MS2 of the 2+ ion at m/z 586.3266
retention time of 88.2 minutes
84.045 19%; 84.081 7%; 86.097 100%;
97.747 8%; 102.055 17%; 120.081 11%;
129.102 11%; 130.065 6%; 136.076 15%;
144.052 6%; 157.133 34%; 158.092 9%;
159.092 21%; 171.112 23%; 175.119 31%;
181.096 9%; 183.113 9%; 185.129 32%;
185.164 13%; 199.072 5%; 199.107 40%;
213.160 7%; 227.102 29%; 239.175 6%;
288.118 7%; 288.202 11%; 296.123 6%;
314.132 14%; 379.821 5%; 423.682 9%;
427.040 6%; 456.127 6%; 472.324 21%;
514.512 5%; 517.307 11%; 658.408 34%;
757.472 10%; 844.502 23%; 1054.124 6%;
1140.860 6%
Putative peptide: TPESVWAILR (99%)
Modified residues: none; Elemental formula: C54H86N14O15; Intensity explained: 75%; Cleavages seen: 7 of 9; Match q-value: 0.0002; Species: Priestia megaterium
Identified fragments: 175.119 is y1, 288.202 is y2, 472.324 is y4, 658.408 is y5, 757.472 is y6, 844.502 is y7, 199.107 is b2, 158.092 is y1-NH3, 181.096 is b2-H2O, 171.112 is a2, 157.133 is internal-AI-CO, 185.129 is internal-AI, 227.102 is internal-PE, 296.123 is internal-PES-H2O, 314.132 is internal-PES, 84.045 is imm. E-H2O, 86.097 is imm. L/I, 102.055 is imm. E, 159.092 is imm. W

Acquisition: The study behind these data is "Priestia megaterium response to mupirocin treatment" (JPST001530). The sample derives from Priestia megaterium NBRC 15308 = ATCC 14581. The sample: strain: NBRC 15308 (ATCC 14581). The peptides come from proteins digested with trypsin. The spectra were recorded on Q Exactive.